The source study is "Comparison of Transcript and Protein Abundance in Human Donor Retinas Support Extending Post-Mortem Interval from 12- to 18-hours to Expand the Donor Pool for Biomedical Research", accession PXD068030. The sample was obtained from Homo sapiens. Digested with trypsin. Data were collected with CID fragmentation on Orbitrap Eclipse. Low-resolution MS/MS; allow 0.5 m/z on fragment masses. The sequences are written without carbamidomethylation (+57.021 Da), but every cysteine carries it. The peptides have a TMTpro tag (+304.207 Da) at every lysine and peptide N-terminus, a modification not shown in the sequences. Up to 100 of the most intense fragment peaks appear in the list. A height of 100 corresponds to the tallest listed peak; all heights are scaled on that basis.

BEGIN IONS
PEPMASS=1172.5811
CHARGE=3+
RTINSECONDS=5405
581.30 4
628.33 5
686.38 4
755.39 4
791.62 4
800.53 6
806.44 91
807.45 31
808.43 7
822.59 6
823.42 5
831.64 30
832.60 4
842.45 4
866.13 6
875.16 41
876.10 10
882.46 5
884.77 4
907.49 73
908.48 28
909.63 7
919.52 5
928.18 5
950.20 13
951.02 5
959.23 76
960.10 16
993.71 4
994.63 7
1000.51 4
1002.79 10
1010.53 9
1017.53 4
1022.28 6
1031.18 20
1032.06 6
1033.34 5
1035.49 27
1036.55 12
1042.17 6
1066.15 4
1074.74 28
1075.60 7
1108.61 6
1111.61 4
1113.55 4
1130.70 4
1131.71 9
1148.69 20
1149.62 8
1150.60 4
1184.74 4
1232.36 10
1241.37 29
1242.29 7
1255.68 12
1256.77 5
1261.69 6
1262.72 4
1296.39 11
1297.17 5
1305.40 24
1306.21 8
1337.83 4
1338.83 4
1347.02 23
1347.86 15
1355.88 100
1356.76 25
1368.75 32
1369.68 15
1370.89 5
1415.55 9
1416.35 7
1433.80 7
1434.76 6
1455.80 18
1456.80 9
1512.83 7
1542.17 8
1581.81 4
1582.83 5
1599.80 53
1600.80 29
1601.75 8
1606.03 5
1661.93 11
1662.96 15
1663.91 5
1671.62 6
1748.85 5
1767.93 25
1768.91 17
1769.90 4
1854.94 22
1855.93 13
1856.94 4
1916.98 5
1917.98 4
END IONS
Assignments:
- 581.30: y4
- 806.44: y6
- 907.49: y7
- 1035.49: y8
- 1148.69: y9
- 1433.80: y12
- 1661.93: y14
- 831.64: y14²⁺
- 1748.85: y15
- 875.16: y15²⁺
- 1916.98: y17
- 959.23: y17²⁺
- 1002.79: y18²⁺
- 1031.18: y19²⁺
- 1074.74: y20²⁺
- 994.63: b8
- 1108.61: b9
- 1255.68: b10
- 1368.75: b11
- 1455.80: b12
- 1512.83: b13
- 1599.80: b14
- 1767.93: b16
- 1854.94: b17
- 928.18: b17²⁺
- 1042.17: b19²⁺
- 1184.74: b22²⁺
- 1241.37: b23²⁺
- 1305.40: b24²⁺
- 1355.88: b25²⁺
- 1542.17: b28²⁺
- 1017.53: y8-H2O
- 1130.70: y9-H2O
- 950.20: y17-H2O²⁺
- 1581.81: b14-H2O
- 1232.36: b23-H2O²⁺
- 1296.39: b24-H2O²⁺
- 1347.02: y25²⁺ or b25-H2O²⁺
- 807.45: y6 isotope
- 908.48: y7 isotope
- 1036.55: y8 isotope
- 1149.62: y9 isotope
- 1256.77: b10 isotope
- 1369.68: b11 isotope
- 1434.76: y12 isotope
- 1456.80: b12 isotope
- 1600.80: b14 isotope
- 1768.91: b16 isotope
- 1855.93: b17 isotope
- 1917.98: y17 isotope
ID: VASSSSGNNFLSGSPASPMGDILQTPQFQMR [near certain]
Modified residues: only the fixed ones | Share of listed intensity explained: 77% | Protein: Nuclear mitotic apparatus protein 1 (NUMA1, Q14980) | Organism: Homo sapiens | Neutral mass: 3514.721 Da | Stretches of unproven order: V1-N8, P15-A16, P18-M19, G20-I22, P26-Q27, Q29-R31